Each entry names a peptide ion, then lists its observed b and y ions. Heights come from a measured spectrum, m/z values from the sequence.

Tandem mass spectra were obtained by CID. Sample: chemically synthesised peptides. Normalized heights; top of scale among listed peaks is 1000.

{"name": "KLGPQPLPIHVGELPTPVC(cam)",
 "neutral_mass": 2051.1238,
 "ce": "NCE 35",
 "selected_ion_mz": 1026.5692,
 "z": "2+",
 "mz": [375.170,396.261,476.217,524.319,541.329,573.270,590.864,619.374,621.372,683.896,686.354,716.387,734.456,740.438,764.913,788.964,815.397,831.509,839.488,872.418,877.469,888.014,905.980,937.549,944.593,962.522,971.487,1081.652,1108.546,1180.720,1221.630,1237.742,1318.682,1366.784,1479.868,1528.819,1576.921,1677.969],
 "ab": [280,20,30,40,20,310,20,10,20,120,100,20,210,240,20,60,10,70,360,70,40,50,120,1000,120,70,70,140,100,250,10,30,210,160,680,120,10,140],
 "assignment": ["y3","b4","y4","b5","b10(2+)","y5","b11(2+)","b12(2+)","b6","b13(2+)","y6","y13(2+)","b7","b14(2+)","y14(2+)","b15(2+)","y7","b8","b16(2+)","y8","y16(2+)","b17(2+)","y17(2+)","b18(2+)","b9","y18(2+)","y9","b10","y10","b11","y11","b12","y12","b13","b14","y14","b15","b16"]}

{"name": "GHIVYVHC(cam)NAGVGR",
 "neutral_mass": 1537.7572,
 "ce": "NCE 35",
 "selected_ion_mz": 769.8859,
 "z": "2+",
 "mz": [232.140,308.172,331.209,388.230,407.240,435.704,459.267,483.734,485.238,566.769,570.303,573.310,576.274,604.785,616.304,654.319,669.372,672.846,682.830,733.341,741.375,806.431,870.400,966.461,969.468,1080.504,1132.532,1151.542,1208.563,1231.600,1307.631,1344.684,1364.653],
 "ab": [20,380,20,70,220,30,70,60,20,110,290,150,10,30,80,30,510,510,20,410,50,200,1000,70,540,40,750,70,30,470,100,90,30],
 "assignment": ["y2","b3","y3","y4","b4","y8(2+)","y5","b8(2+)","y9(2+)","y10(2+)","b5","y6","b10(2+)","b11(2+)","y11(2+)","b12(2+)","b6","y12(2+)","b13(2+)","y7","y13(2+)","b7","y8","b8","y9","b9","y10","b10","b11","y11","b12","y12","b13"]}

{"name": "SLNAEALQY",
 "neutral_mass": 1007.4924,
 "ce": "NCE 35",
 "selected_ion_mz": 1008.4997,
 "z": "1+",
 "mz": [310.140,315.166,386.203,423.224,494.261,515.246,586.283,623.304,694.341,699.367,808.384,827.426],
 "ab": [10,20,50,20,60,80,300,40,40,780,70,1000],
 "assignment": ["y2","b3","b4","y3","y4","b5","b6","y5","y6","b7","y7","b8"]}

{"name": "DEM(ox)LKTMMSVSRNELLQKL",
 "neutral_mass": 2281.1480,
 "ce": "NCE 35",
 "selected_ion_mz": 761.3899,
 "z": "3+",
 "mz": [260.197,388.255,392.112,501.340,505.196,550.825,600.359,614.424,633.291,643.875,709.395,713.330,734.339,743.466,770.352,774.915,825.439,834.873,857.509,865.379,889.487,891.415,946.029,947.957,996.420,1011.987,1013.610,1019.547,1076.034,1083.452,1100.642],
 "ab": [98,49,171,73,49,24,49,98,49,73,49,219,415,195,49,98,268,268,24,73,415,268,366,512,73,1000,146,146,122,24,49],
 "assignment": ["y2","y3","b3","y4","b4","y9(2+)","y10(2+)","y5","b5","y11(2+)","y12(2+)","b12(2+)","b6","y6","b13(2+)","y13(2+)","y14(2+)","b14(2+)","y7","b7","y15(2+)","b15(2+)","y16(2+)","b16(2+)","b8","b17(2+)","y8","y17(2+)","b18(2+)","b9","y9"]}

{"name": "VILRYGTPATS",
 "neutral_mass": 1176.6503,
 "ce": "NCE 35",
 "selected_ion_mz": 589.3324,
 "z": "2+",
 "mz": [207.098,213.160,326.244,375.187,426.714,450.769,476.235,482.345,483.256,486.287,533.257,536.811,539.798,645.408,696.320,702.430,803.477,852.421,900.530,965.505,971.567,1072.615],
 "ab": [60,40,20,490,10,40,140,110,70,100,110,730,20,50,50,140,1000,70,10,150,210,10],
 "assignment": ["y2","b2","b3","y4","y8(2+)","b8(2+)","y5","b4","y9(2+)","b9(2+)","y6","b10(2+)","y10(2+)","b5","y7","b6","b7","y8","b8","y9","b9","b10"]}

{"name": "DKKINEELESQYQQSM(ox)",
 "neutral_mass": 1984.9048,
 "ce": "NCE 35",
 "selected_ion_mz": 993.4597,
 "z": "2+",
 "mz": [372.224,381.144,485.308,509.202,599.351,672.266,728.394,739.362,800.324,803.391,857.436,867.421,871.899,887.356,910.937,935.946,970.520,1016.399,1099.563,1129.483,1186.595,1258.526,1314.654,1387.568,1477.717,1501.611,1605.776,1614.695,1733.834,1742.790,1820.866],
 "ab": [30,110,130,120,70,300,190,30,140,80,410,520,100,530,390,960,500,140,1000,240,260,100,480,70,400,130,350,50,100,50,20],
 "assignment": ["b3","y3","b4","y4","b5","y5","b6","b12(2+)","y6","b13(2+)","b7","b14(2+)","y14(2+)","y7","b15(2+)","y15(2+)","b8","y8","b9","y9","b10","y10","b11","y11","b12","y12","b13","y13","b14","y14","b15"]}

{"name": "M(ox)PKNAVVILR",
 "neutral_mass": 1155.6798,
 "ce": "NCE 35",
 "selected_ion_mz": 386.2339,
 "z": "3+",
 "mz": [175.119,201.147,250.681,279.639,288.203,300.216,329.173,378.707,401.287,435.249,491.791,500.355,558.270,657.339,756.407],
 "ab": [20,50,240,20,170,20,920,250,390,60,20,1000,100,200,30],
 "assignment": ["y1","y3(2+)","y4(2+)","b5(2+)","y2","y5(2+)","b6(2+)","b7(2+)","y3","b8(2+)","b9(2+)","y4","b5","b6","b7"]}

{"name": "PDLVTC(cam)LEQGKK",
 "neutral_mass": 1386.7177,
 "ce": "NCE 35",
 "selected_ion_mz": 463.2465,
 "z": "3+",
 "mz": [147.113,213.087,230.648,275.208,326.171,332.229,351.711,425.239,431.726,482.250,526.287,531.784,588.326,589.330,645.840,686.318,702.414,799.402,862.445,928.444,963.493],
 "ab": [40,250,20,10,130,70,40,150,90,280,70,350,970,400,1000,160,130,50,50,30,60],
 "assignment": ["y1","b2","y4(2+)","y2","b3","y3","y6(2+)","b4","y7(2+)","y8(2+)","b5","y9(2+)","y10(2+)","y5","y11(2+)","b6","y6","b7","y7","b8","y8"]}